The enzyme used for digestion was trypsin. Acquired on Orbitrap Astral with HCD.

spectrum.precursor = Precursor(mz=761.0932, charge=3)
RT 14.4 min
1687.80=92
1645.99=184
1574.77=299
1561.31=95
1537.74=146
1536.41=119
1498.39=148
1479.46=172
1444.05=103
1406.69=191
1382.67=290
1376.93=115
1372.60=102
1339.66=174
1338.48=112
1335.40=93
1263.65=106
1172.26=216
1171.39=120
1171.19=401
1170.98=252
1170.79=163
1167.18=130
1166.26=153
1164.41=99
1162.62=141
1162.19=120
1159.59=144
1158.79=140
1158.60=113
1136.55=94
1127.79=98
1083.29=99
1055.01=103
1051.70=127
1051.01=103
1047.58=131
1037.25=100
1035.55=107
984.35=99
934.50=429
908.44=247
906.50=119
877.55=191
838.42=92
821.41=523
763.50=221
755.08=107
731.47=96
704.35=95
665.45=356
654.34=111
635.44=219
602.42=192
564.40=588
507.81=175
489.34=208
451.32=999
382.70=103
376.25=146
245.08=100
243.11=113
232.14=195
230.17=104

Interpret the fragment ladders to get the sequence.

Precursor neutral mass is 2280.258 Da (m/z 761.0932, charge state 3+).

y series from the C-terminal end, starting value H2O + H+ (19.018):
y1 451.32: +432.30 = K(+304.21)
y2 564.40: +113.08 = L/I
y3 635.44: +71.04 = A
y4 763.50: +128.06 = Q
y5 877.55: +114.05 = N
Beyond the last y ion, up to the whole peptide (MH+): 1403.72 = unidentified residues

b ions, from the N-terminus, starting at a proton (1.007):
b1 376.25: +375.24 = A with the terminal +304.21
b2 489.34: +113.09 = L/I
b(n) 821.41: +332.07 = unidentified residues
b(n) 934.50: +113.09 = L/I
b(n) 1047.58: +113.08 = L/I
b(n) 1162.62: +115.04 = D

From b 1162.62, y 877.55 and the neutral mass: 242.10 = tentatively N + Q, order unknown

From these steps alone: [+304.2071]-AL[332.07]LLD[242.10]NQALK[+304.2071]. L = Leu or Ile.

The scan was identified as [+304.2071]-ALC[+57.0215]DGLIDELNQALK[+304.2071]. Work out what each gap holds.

332.07 = C[+57.0215]DG (calculated 332.079)
242.10 = EL (calculated 242.127)
The whole peptide comes to 2280.264 Da, against 2280.258 measured.

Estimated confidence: very high
Annotation: b1 at 376.25 | y1 at 451.32 | b2 at 489.34 | y2 at 564.40 | y3 at 635.44 | precursor-H2O 3+ at 755.08 | y4 at 763.50 | b5 at 821.41 | y5 at 877.55 | a6 at 906.50 | b6 at 934.50 | b7 at 1047.58 | b8 at 1162.62